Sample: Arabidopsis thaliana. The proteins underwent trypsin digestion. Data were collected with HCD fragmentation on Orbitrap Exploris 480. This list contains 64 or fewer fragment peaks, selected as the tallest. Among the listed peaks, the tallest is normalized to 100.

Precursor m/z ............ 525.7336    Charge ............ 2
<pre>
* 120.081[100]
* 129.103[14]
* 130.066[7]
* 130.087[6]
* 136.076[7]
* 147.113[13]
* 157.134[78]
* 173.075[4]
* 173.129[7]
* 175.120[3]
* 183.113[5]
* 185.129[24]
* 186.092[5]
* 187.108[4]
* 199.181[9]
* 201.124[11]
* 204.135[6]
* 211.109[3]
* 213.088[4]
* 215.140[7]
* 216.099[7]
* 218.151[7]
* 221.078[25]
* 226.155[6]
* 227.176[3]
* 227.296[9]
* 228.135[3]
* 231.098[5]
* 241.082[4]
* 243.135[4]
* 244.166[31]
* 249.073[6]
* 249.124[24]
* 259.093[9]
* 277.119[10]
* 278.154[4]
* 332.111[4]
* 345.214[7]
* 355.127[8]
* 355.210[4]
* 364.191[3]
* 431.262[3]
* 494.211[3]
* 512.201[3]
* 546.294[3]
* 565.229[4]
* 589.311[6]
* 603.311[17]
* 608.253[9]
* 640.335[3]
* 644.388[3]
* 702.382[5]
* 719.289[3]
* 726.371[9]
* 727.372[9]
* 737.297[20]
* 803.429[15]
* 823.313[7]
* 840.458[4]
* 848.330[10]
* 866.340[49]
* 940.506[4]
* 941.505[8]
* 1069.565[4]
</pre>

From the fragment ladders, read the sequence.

The neutral mass is 1049.453 Da for the 2+ precursor at m/z 525.7336.

y series, reading in from the C-terminus, initial value water plus a proton (19.018):
y1 147.113: +128.095 = K
y2 244.166: +97.053 = P
y3 345.214: +101.048 = T
y4 494.211: +148.997 = C(+45.99)
y5 608.253: +114.042 = N
y6 737.297: +129.044 = E
y7 866.340: +129.043 = E
Last y ion to MH+: 184.12 = a gap that may be A + L/I (this step gives no order)

Together the steps give (184.12 Da)EENC(mmts)TPK, with each open stretch written as its mass.

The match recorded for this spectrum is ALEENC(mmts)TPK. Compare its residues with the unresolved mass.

The gap of 184.12 is AL, calculated 184.121.
Total: 1049.452 Da calculated, 1049.453 Da from the precursor.

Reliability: 99%
Identified fragments: 129.103 = y1-H2O, 130.087 = y1-NH3, 147.113 = y1, 157.134 = a2, 185.129 = b2, 226.155 = y2-H2O, 244.166 = y2, 345.214 = y3, 494.211 = y4, 608.253 = y5, 719.289 = y6-H2O, 737.297 = y6, 848.330 = y7-H2O, 866.340 = y7